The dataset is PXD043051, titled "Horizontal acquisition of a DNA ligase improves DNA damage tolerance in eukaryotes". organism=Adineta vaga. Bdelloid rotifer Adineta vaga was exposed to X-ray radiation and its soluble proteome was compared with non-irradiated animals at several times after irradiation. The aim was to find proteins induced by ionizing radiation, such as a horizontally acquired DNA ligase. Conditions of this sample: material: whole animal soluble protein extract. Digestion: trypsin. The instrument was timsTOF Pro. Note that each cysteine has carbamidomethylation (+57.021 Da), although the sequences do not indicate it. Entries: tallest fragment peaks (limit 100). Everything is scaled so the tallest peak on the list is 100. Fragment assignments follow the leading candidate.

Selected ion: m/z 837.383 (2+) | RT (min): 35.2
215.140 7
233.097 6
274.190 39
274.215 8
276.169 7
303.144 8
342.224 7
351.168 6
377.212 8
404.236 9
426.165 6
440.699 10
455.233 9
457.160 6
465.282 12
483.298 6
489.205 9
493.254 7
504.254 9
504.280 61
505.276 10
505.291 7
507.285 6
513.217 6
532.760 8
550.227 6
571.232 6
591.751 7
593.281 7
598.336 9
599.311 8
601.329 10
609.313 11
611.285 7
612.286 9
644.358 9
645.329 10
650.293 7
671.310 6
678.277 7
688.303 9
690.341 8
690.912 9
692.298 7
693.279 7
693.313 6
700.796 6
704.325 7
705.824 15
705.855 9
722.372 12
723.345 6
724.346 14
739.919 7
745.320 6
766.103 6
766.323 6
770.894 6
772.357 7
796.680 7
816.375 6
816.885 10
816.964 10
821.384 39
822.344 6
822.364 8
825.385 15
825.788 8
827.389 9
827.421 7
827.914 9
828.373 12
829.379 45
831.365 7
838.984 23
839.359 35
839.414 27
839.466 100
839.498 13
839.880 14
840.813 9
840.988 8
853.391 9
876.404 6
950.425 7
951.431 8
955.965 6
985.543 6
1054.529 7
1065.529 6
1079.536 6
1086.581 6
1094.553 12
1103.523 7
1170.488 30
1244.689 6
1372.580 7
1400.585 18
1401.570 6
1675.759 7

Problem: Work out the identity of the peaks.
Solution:
mz,ion
274.190,y2
504.280,y4
690.341,y6
821.384,y7
950.425,y8
611.285,y10^2
609.313,b5
724.346,b6
853.391,b7
1170.488,b10
1400.585,b12
700.796,b12^2
1372.580,a12
828.373,p-H2O^2
951.431,y8 13C

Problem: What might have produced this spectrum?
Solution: FAAYRDEMADTEVR
Reliability: 0.99